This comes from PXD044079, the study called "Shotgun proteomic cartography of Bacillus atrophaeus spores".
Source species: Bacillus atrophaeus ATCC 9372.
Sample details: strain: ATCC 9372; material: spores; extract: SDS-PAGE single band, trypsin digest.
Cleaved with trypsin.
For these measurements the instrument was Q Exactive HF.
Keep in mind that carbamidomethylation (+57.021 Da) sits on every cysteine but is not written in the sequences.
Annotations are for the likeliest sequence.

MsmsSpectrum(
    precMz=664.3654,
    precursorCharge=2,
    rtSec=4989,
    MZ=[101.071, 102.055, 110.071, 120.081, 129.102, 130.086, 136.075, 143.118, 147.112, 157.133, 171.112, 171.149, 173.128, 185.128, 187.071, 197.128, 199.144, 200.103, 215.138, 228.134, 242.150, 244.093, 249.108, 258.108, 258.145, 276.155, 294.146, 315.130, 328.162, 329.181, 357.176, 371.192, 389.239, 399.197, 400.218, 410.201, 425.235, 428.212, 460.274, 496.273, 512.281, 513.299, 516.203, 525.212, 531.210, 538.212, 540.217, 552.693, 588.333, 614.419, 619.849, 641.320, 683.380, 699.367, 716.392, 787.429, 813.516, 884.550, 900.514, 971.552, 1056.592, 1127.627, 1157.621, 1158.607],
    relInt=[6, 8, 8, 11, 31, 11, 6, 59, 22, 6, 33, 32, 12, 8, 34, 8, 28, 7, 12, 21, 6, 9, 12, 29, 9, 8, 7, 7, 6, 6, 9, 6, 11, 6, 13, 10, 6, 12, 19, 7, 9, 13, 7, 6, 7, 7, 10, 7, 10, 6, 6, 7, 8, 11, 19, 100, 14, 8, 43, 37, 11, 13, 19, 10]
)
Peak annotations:
101.071 → imm. Q
102.055 → imm. E
129.102 → y1-H2O
130.086 → y1-NH3
143.118 → a2
147.112 → y1
157.133 → internal-AI-CO
171.112 → b2
185.128 → internal-AI
187.071 → internal-GE
200.103 → internal-AQ
228.134 → b3
258.108 → internal-GEA
258.145 → y2-H2O
276.155 → y2
328.162 → internal-AQQ
329.181 → a4
357.176 → b4
371.192 → internal-LGEA
389.239 → y3
399.197 → internal-AQQA
400.218 → a5
410.201 → b5-H2O
428.212 → b5
460.274 → y4
588.333 → y5
699.367 → y6-NH3
716.392 → y6
787.429 → y7
900.514 → y8
971.552 → y9
1157.621 → y11
Possible peptides:
1) GLGEAIAQQALEK: very strong
Mods: none; Theoretical neutral mass: 1326.7143 Da; Share of listed intensity explained: 67%; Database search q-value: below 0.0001; Protein: Short chain dehydrogenase (BATR1942_13765, A0ABM5M0I0); Protein's organism: Bacillus atrophaeus; Measured neutral mass: 1326.716 Da; Stretches of unproven order: G1-L2